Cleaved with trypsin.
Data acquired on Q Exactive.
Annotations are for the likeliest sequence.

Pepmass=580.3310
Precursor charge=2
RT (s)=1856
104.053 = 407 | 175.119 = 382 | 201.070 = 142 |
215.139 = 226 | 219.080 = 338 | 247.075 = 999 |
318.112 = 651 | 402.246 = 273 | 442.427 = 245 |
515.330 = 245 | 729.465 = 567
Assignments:
- 175.119: y1 +R
- 402.246: y3 +LN
- 515.330: y4 +L
- 729.465: y6 +TL
- 247.075: b2 +MD
- 318.112: b3 +A
- 219.080: a2
- 215.139: internal-LT
- 104.053: imm M
First choice: MDALTLLLNR (confidence 0.99)
Modified residues: none
Theoretical neutral mass: 1158.6431 Da
Precursor error: +3.8 ppm
Share of listed intensity explained: 91%
Cleavages seen: 6 of 9
Measured neutral mass: 1158.647 Da
Residues whose order the peaks leave open: M1-D2, T5-L6, L8-N9